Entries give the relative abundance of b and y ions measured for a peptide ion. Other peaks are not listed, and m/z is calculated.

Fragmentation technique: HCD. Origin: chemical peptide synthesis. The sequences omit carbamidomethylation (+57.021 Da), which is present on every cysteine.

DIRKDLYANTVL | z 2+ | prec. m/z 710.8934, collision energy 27
[132.102] 4 y1
[229.118] 9 b2
[231.170] 28 y2
[332.218] 5 y3
[385.219] 9 b3
[446.261] 4 y4
[452.748] 4 b7++
[488.267] 14 b8++
[513.314] 5 b4
[517.298] 4 y5
[545.288] 23 b9++
[595.812] 96 b10++
[596.838] 4 y10++
[628.341] 23 b5
[645.346] 100 b11++
[653.380] 25 y11++
[680.361] 2 y6
[741.425] 16 b6
[904.489] 25 b7
[975.526] 26 b8
[1089.569] 19 b9
[1190.616] 11 b10

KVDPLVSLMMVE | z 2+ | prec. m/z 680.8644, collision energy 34
[148.060] 75 y1
[228.171] 2 b2
[247.129] 100 y2
[326.705] 2 b6++
[343.198] 23 b3
[370.221] 7 b7++
[378.169] 13 y3
[426.763] 12 b8++
[492.283] 9 b9++
[509.210] 4 y4
[553.334] 11 b5
[557.804] 5 b10++
[607.338] 8 b11++
[652.403] 35 b6
[709.326] 1 y6
[739.435] 19 b7
[852.519] 63 b8
[983.559] 91 b9
[1114.600] 66 b10
[1213.668] 5 b11

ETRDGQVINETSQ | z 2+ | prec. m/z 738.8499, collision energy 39
[147.076] 100 y1
[231.098] 2 b2
[234.108] 81 y2
[335.156] 11 y3
[344.156] 4 b6++
[387.199] 8 b3
[393.691] 5 b7++
[502.226] 11 b4
[507.254] 1 b9++
[559.247] 11 b5
[571.775] 5 b10++
[687.306] 50 b6
[786.374] 71 b7
[899.458] 37 b8
[1013.501] 25 b9
[1142.544] 25 b10
[1243.591] 6 b11
[1330.623] 2 b12

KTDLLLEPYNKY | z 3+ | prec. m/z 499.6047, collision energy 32
[182.081] 6 y1
[230.150] 3 b2
[310.176] 16 y2
[342.671] 68 y5++
[345.177] 8 b3
[407.193] 9 y6++
[424.219] 26 y3
[458.261] 28 b4
[571.345] 100 b5
[587.282] 22 y4
[684.335] 69 y5
[684.429] 42 b6
[926.462] 2 y7